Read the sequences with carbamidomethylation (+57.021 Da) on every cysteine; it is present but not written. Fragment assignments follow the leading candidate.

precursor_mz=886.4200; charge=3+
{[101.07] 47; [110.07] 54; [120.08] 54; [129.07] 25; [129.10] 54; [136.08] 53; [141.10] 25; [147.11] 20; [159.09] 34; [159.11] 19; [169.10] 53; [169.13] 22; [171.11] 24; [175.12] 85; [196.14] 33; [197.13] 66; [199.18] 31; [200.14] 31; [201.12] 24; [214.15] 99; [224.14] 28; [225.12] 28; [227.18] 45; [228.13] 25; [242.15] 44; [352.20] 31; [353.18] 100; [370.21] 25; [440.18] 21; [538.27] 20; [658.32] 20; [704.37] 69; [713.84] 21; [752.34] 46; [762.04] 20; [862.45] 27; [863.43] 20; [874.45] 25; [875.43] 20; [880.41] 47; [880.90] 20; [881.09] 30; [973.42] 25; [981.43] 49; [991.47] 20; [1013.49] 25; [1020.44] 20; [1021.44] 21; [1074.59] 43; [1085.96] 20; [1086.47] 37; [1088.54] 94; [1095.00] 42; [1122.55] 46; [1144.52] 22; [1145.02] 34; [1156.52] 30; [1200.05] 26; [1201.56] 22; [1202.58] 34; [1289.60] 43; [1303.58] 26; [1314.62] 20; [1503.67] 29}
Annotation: 175.12 y1 +R; 704.37 y6; 862.45 y8 +GT; 991.47 y9 +E; 1088.54 y10 +P; 1202.58 y11 +N; 1289.60 y12 +S; 713.84 y13^2+ +H; 880.41 y16^2+ +FEG; 981.43 y18^2+ +SD; 1095.00 y20^2+ +NI; 1144.52 y21^2+ +V; 242.15 b2 +QI; 370.21 b3 +Q; 1200.05 y22-NH3^2+; 224.14 b2-H2O; 225.12 b2-NH3; 352.20 b3-H2O; 353.18 b3-NH3; 101.07 a1; 214.15 a2; 169.13 internal PV-CO; 197.13 internal PV; 200.14 internal QV-CO; 201.12 internal IS; 228.13 internal QV; 110.07 imm. H; 120.08 imm. F; 1145.02 y21^2+ isotope
Likeliest peptide: QIQVNISDFEGHSNPEGTPVFADR - 90%
Chemical formula: C115H173N33O40
Calculated mass: 2656.2518 Da
Error: -5.1 ppm
Bonds covered: 13 of 23
From protein: Centrosome-associated protein ALMS1 (ALMS1, Q8TCU4)
Position in protein: 3157-3180
Organism: Homo sapiens
Measured neutral mass: 2656.238 Da
Order not shown by the fragments: Q1-I2, N5-I6, S7-D8, F9-G11, G17-T18, P19-D23

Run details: The sample comes from Homo sapiens. Experimental condition: material: ejaculated spermatozoa. The proteins had been digested by trypsin. MS2 fragmentation method: HCD.